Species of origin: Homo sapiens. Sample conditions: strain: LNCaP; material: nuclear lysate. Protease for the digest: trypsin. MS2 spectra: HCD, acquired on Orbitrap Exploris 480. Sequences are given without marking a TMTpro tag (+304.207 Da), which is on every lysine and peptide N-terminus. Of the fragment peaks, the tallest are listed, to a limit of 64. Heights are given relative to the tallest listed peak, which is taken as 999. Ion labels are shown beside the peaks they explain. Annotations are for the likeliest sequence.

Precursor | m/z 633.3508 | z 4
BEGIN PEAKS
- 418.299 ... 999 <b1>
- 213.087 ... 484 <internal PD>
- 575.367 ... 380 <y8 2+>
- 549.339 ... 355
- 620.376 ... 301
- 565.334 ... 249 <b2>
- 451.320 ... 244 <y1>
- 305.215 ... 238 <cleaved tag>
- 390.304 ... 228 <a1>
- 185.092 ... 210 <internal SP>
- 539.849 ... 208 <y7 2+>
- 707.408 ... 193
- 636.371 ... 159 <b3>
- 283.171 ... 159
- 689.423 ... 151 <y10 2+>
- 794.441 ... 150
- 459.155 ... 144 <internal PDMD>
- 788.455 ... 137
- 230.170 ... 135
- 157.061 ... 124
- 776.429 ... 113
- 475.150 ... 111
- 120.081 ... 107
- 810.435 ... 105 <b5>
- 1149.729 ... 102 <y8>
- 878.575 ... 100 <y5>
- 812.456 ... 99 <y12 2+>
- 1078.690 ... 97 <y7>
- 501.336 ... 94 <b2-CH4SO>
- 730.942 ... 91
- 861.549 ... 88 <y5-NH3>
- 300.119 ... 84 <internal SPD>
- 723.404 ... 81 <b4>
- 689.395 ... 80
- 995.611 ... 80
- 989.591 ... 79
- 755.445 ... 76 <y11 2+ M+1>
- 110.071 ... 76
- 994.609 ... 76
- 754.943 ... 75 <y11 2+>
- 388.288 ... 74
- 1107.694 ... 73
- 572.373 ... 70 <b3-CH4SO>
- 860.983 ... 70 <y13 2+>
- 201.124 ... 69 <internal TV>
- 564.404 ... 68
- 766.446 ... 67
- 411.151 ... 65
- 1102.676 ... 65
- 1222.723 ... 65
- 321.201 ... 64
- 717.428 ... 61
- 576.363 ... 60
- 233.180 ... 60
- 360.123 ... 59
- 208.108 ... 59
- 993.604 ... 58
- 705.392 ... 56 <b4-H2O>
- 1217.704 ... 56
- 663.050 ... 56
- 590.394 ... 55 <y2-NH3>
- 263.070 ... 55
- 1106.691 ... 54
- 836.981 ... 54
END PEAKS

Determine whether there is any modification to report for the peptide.
Yes, it has oxidation on M2.

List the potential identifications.
IM[Oxidation]ASSPDMDLATVSALRK (prob. 95%); IMASSPDM[Oxidation]DLATVSALRK (prob. 5%)

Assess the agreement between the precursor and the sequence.
m/z (calc) = 633.3521; error = -2.0 ppm.

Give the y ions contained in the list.
y1, y5, y7, y8, y10, y11, y12 and y13.

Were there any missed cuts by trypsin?
Yes; the enzyme missed 1, after R17.

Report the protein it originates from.
Pyrroline-5-carboxylate reductase 1, mitochondrial (PYCR1, P32322), residues 30 to 47.